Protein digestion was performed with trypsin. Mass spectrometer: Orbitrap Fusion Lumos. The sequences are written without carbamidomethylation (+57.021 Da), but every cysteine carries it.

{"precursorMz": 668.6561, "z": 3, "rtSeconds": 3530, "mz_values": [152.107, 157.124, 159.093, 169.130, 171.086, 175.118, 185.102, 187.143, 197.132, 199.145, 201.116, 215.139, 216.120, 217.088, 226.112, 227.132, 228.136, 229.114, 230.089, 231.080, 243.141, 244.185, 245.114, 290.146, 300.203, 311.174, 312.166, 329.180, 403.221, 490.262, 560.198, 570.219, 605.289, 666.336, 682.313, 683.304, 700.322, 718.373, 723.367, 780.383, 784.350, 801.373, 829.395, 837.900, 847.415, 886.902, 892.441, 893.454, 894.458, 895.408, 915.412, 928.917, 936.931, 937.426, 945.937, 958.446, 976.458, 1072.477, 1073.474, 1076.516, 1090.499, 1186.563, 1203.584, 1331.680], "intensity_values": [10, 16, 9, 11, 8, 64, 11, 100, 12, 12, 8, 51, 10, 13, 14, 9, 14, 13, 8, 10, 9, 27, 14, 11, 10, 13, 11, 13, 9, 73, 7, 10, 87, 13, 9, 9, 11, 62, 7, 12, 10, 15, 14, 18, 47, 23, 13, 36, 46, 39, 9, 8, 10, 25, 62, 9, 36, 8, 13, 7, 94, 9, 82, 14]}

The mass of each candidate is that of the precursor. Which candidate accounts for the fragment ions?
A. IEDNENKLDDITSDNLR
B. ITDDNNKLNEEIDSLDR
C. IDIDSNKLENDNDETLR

B; ITDDNNKLNEEIDSLDR.

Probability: 99%
Annotated peaks:
- 175.118: y1
- 187.143: a2
- 215.139: b2
- 228.136: int(LN)
- 290.146: y2
- 490.262: y4
- 605.289: y5
- 718.373: y6
- 723.367: y12²⁺
- 780.383: y13²⁺
- 784.350: b7-NH3
- 801.373: b7
- 837.900: y14²⁺
- 847.415: y7
- 886.902: y15-NH3²⁺
- 895.408: y15²⁺
- 936.931: y16-H2O²⁺
- 937.426: y16-NH3²⁺
- 945.937: y16²⁺
- 958.446: y8-H2O
- 976.458: y8
- 1073.474: y9-NH3
- 1090.499: y9
- 1186.563: y10-NH3
- 1203.584: y10
- 1331.680: y11